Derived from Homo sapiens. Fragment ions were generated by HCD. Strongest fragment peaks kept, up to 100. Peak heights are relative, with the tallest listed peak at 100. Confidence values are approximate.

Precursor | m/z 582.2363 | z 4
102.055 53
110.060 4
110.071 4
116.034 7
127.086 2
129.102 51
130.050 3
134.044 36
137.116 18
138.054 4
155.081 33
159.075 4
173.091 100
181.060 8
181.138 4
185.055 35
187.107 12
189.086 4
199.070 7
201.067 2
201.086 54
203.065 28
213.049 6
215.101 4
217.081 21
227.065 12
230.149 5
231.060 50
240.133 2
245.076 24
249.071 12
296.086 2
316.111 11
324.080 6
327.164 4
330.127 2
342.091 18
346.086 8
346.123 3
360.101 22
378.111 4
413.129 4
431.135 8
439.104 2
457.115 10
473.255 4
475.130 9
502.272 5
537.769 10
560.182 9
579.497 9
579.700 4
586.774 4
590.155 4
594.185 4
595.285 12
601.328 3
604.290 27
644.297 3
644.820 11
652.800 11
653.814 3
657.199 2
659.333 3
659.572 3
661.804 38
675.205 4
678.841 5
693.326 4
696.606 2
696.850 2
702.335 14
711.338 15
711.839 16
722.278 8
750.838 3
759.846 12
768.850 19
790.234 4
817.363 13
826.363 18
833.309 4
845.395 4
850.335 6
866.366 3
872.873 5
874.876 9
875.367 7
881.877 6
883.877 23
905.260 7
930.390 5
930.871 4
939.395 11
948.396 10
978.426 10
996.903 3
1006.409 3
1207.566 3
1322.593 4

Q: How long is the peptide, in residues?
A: Number of residues: 20.

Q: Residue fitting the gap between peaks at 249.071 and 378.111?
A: gap=129.040; residue=glutamate (E); residue mass=129.043

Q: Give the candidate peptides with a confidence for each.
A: AEDDEDDDVDTKKQKTDEDD (confidence 0.99)

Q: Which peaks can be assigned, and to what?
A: y1 (134.044), y2 (249.071), y3 (378.111), y5 (594.185), y6 (722.278), y7 (850.335), y8 (978.426), y10 (1207.566), y10²⁺ (604.290), y11 (1322.593), y11²⁺ (661.804), y12²⁺ (711.338), y13²⁺ (768.850), y14²⁺ (826.363), y15²⁺ (883.877), y16²⁺ (948.396), b2 (201.086), b3 (316.111), b4 (431.135), b5 (560.182), b6 (675.205), b7 (790.234), b8 (905.260), y1-H2O (116.034), y2-H2O (231.060), y3-H2O (360.101), y4-H2O (475.130), y7-NH3 (833.309), y10-H2O²⁺ (595.285), y11-H2O²⁺ (652.800), y12-H2O²⁺ (702.335), y13-H2O²⁺ (759.846), y14-H2O²⁺ (817.363), y15-H2O²⁺ (874.876), y15-NH3²⁺ (875.367), y16-H2O²⁺ (939.395), y17-H2O²⁺ (996.903), b4-H2O (413.129), b6-H2O (657.199), a2 (173.091), internal DV-CO (187.107), internal DT-CO (189.086), internal DT-H2O (199.070), internal DV (215.101), internal DT (217.081), internal ED-H2O (227.065), internal TK (230.149), internal ED (245.076), internal DDV (330.127), internal DDD (346.086), internal TDE (346.123), E immonium (102.055), y12²⁺ M+1 (711.839)

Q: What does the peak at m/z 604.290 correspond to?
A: It is y10²⁺ at m/z 604.290: the last 10 residues (TKKQKTDEDD), charge 2+.

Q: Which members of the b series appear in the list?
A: b2, b3, b4, b5, b6, b7 and b8.

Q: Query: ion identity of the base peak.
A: The ion at m/z 173.091 is a2, corresponding to the first 2 residues (AE), charge 1+, minus CO.

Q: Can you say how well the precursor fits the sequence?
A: The m/z calculates to 582.2386, so the error is -3.9 ppm.